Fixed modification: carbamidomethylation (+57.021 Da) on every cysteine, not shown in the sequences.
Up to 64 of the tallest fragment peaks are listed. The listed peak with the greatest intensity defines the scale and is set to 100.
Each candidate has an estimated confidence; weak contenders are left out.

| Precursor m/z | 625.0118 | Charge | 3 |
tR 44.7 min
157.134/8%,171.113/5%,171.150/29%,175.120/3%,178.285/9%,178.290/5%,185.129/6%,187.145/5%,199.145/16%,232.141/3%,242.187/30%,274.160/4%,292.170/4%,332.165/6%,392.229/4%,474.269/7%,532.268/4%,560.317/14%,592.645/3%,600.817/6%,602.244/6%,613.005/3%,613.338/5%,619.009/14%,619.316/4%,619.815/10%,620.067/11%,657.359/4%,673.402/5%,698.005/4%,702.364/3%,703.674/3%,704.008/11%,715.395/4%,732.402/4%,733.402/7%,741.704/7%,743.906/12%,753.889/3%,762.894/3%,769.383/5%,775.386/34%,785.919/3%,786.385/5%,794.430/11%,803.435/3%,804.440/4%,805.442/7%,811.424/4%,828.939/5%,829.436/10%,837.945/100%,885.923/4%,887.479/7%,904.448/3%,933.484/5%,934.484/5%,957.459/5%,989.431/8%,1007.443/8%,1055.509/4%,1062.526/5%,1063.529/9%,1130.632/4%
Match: VVSTGGELNKNTLSLQGR (0.99)
Chemical formula: C78H137N25O28
Calculated monoisotopic mass: 1872.0065 Da
Mass error: +3.8 ppm
Bond coverage: 10 of 17
Protein match: Uncharacterized HTH-type transcriptional regulator YdjF (ydjF, P77721)
Taxon: Escherichia coli
Peak identities: 175.120 is y1, 232.141 is y2, 560.317 is y5, 673.402 is y6, 1130.632 is y10, 715.395 is y13++, 743.906 is y14++, 794.430 is y15++, 837.945 is y16++, 887.479 is y17++, 199.145 is b2, 600.817 is b12++, 657.359 is b13++, 785.919 is y15-NH3++, 828.939 is y16-H2O++, 829.436 is y16-NH3++, 171.150 is a2, 619.009 is p-H2O+++

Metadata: In terms of species, the sample is from Escherichia coli. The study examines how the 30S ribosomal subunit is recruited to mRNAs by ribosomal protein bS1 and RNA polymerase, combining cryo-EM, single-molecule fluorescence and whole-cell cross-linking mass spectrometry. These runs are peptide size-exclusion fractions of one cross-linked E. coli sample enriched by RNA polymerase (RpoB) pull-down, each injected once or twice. Experimental condition: fraction: peptide SEC fraction 10. Protease for the digest: trypsin. Spectra from Orbitrap Fusion Lumos, fragmentation method HCD.